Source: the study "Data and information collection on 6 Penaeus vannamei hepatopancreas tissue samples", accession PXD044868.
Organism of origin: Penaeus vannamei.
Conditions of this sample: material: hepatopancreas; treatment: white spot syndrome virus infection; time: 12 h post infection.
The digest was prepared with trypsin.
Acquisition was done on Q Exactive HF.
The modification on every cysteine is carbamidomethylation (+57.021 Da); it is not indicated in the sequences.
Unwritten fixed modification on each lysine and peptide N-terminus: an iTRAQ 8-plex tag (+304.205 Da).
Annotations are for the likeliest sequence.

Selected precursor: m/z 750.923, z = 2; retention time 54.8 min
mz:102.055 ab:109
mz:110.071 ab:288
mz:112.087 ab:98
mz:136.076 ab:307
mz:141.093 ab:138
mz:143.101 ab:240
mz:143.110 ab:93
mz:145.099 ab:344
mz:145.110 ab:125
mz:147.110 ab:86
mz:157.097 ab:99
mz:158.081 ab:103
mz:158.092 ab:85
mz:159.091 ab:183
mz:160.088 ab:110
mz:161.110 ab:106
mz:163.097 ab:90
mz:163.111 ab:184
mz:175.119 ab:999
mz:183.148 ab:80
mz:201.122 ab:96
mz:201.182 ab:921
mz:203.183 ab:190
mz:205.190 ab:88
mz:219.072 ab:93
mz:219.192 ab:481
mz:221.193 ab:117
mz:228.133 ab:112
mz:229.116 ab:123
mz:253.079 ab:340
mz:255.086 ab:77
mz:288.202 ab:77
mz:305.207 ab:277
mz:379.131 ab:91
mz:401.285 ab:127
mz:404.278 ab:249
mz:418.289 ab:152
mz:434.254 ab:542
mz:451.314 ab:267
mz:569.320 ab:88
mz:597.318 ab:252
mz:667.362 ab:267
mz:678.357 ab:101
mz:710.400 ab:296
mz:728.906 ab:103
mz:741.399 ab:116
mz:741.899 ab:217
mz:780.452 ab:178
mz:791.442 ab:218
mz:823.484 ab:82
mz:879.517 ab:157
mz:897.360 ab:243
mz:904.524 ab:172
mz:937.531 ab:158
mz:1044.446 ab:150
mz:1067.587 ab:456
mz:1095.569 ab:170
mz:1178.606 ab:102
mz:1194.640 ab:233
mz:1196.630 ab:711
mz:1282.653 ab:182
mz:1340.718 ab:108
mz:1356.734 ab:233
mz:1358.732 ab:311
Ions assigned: 175.119 is y1 +R; 678.357 is y5; 791.442 is y6 +I; 904.524 is y7 +I; 1067.587 is y8 +Y; 434.254 is b1 +E; 597.318 is b2 +Y; 710.400 is b3 +I; 823.484 is b4 +I; 937.531 is b5 +N; 158.092 is y1-NH3; 569.320 is a2; 102.055 is immonium E; 112.087 is immonium R-NH3; 136.076 is immonium Y
Match: EYIINLFER (very high)
Modifications: only the fixed ones | Calculated monoisotopic mass: 1499.8291 Da | Cleavages seen: 6 of 8 | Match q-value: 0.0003 | Source protein: Squamous cell carcinoma antigen recognized by T-cells 3 (C7M84_002514, A0A3R7MK18) | Neutral mass: 1499.831 Da